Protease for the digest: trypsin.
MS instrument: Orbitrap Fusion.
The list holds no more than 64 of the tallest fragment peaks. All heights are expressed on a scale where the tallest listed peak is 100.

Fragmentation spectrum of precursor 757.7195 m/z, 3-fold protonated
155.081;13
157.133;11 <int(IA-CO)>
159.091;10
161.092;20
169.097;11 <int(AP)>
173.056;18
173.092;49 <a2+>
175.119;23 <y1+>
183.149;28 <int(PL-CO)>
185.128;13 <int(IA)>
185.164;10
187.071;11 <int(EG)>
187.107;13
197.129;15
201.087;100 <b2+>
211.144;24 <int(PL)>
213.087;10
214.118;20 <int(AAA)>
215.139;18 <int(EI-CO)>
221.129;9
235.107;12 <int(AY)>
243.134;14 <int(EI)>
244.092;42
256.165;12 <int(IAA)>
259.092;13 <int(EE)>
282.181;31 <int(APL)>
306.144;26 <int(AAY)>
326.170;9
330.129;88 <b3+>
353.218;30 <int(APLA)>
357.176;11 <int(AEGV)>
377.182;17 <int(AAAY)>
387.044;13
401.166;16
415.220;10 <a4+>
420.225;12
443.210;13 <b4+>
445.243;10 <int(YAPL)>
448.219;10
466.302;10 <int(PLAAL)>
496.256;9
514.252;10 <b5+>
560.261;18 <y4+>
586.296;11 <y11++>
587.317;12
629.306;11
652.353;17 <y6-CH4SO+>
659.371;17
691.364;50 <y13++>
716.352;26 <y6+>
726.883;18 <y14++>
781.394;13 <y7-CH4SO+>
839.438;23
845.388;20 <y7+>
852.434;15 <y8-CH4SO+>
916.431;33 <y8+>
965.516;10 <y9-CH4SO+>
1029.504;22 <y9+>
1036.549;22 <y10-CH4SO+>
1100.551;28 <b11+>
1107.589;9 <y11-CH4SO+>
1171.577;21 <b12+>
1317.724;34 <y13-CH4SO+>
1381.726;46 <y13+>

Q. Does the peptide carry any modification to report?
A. Yes. Modification list: oxidation on M20.

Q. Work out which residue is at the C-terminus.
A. The residue is arginine (R).

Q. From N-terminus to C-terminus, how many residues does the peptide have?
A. The peptide is 22 residues long.

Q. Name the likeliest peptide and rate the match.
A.
1) AEEIAAAYAPLAALAEGVHM[+15.9949]TR (prob. 99%)

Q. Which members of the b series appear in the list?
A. b2, b3, b4, b5, b11 and b12.

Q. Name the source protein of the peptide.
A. Probable cytosol aminopeptidase (pepA, Q5LQN5, Ruegeria pomeroyi), residues 160 to 181.

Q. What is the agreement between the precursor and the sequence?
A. The error is +0.1 ppm relative to the theoretical m/z of 757.7194.

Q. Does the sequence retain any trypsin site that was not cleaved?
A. Zero missed sites.